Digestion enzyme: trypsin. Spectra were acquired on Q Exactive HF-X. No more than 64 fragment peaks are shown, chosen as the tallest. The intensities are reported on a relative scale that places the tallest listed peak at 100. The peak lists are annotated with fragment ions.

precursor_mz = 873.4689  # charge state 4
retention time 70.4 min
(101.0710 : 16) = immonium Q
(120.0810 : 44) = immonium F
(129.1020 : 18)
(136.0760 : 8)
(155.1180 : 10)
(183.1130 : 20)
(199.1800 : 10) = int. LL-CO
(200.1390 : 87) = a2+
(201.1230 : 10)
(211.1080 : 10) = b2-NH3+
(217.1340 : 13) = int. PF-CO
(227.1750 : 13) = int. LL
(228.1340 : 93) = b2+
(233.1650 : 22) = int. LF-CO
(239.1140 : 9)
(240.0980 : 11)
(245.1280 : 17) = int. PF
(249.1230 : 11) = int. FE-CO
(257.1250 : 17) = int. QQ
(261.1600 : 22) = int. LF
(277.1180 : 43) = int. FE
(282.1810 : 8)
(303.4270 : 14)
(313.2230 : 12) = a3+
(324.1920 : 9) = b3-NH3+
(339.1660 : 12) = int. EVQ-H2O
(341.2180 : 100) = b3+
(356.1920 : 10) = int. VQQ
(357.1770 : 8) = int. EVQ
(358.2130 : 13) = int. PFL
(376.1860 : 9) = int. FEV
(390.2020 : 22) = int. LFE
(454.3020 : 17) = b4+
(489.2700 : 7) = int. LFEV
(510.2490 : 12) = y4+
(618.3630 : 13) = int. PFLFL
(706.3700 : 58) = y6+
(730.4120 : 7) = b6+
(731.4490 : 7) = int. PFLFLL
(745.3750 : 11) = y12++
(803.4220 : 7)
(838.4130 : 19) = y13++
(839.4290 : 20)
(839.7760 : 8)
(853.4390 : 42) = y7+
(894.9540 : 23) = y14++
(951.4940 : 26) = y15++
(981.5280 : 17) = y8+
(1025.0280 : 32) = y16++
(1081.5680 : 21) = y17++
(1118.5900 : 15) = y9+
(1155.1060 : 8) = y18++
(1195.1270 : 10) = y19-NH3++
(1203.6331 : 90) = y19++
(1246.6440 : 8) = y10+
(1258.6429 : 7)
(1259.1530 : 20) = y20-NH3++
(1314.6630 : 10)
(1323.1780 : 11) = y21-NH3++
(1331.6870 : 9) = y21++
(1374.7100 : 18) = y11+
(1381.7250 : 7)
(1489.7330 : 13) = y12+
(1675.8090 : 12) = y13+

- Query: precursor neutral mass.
  In daltons, 3489.846, from (m/z − 1.00728) × 4.

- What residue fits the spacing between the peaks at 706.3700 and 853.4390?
  Observed 147.0690, residue mass 147.0684, matched to phenylalanine (F).

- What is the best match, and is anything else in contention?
  NLLLFEVQQPFLFLLWDQQHKFPVFMGR (very strong, 99%)